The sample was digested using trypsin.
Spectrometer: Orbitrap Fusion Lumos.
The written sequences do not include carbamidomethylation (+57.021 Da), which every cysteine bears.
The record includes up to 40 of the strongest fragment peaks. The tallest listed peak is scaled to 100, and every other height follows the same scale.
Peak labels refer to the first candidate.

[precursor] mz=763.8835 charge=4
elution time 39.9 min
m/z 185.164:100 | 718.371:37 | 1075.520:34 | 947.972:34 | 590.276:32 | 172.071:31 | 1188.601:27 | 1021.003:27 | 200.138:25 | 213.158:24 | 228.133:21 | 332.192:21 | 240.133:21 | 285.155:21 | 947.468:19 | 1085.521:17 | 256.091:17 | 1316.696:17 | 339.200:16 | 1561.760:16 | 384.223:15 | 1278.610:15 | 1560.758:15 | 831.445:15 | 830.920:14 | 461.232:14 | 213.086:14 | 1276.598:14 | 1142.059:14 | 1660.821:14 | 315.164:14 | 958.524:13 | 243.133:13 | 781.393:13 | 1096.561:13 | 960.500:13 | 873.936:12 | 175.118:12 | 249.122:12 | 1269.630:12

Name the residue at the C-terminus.
K, lysine.

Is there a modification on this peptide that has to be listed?
The answer is no.

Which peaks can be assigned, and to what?
332.19 y3 +QGK; 461.23 y4 +E; 590.28 y5 +E; 718.37 y6 +K; 831.45 y7 +I; 960.50 y8 +E; 1075.52 y9 +D; 1188.60 y10 +L; 1316.70 y11 +K; 1560.76 y13 +DE; 873.94 y15++ +SV; 947.47 y16++ +F; 1021.00 y17++ +F; 1085.52 y18++ +E; 1142.06 y19++ +I; 1278.61 y22++ +GSE; 213.16 b2 +VI; 384.22 b4 +GN; 315.16 y3-NH3; 185.16 a2; 172.07 int. GN; 200.14 int. NL-CO; 228.13 int. NL; 243.13 int. EI; 285.16 int. IGN; 947.97 y16++ isotope; 1561.76 y13 isotope

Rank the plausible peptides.
VIGNLGSEIEFFSVDEKLDEIKEEQGK 0.99

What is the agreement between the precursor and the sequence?
Expected m/z 763.8895; deviation -7.8 ppm.

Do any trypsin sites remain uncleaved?
The peptide has 2, after K17 and K22.